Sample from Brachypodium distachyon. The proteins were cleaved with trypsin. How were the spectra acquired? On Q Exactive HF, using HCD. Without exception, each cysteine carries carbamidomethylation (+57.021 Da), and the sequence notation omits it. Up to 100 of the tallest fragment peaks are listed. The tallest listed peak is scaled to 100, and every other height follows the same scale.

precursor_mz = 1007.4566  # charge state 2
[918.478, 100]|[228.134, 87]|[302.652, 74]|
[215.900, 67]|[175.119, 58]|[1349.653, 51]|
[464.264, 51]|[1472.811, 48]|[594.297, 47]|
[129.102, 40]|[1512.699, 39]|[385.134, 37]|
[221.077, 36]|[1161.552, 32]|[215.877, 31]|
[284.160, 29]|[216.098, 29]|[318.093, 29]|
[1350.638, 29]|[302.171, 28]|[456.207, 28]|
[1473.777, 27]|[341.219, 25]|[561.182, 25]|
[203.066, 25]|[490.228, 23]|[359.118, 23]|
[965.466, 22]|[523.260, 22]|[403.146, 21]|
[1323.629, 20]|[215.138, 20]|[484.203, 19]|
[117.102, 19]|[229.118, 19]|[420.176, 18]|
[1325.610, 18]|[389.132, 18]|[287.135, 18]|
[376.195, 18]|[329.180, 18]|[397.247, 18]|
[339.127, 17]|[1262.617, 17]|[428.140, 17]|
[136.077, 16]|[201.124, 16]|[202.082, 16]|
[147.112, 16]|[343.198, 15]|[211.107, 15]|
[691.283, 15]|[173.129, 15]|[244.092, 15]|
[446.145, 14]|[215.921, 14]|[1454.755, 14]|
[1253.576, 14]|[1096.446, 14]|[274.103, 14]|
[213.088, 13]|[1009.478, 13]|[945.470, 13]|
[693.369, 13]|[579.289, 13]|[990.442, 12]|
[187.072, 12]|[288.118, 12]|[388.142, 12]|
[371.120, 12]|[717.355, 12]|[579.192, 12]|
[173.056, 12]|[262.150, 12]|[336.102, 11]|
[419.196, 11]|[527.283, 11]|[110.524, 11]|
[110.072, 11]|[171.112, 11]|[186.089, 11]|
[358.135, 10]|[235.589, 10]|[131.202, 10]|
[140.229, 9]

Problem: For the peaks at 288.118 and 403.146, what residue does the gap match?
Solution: Here the gap is 115.028, a match for aspartate (D) with its residue mass of 115.027.

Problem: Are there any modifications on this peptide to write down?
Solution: Nope.

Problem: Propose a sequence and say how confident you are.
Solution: ETGDVYSTNEPQVAFNSR
ID confidence: 0.90

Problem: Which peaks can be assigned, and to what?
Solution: 175.119 -> y1+, 262.150 -> y2+, 376.195 -> y3+, 523.260 -> y4+, 594.297 -> y5+, 693.369 -> y6+, 918.478 -> y8+, 1161.552 -> y10+, 1262.617 -> y11+, 1349.653 -> y12+, 1512.699 -> y13+, 288.118 -> b3+, 403.146 -> b4+, 1096.446 -> b10+, 213.088 -> b2-H2O+, 385.134 -> b4-H2O+, 484.203 -> b5-H2O+, 274.103 -> int TGD, 136.077 -> immonium Y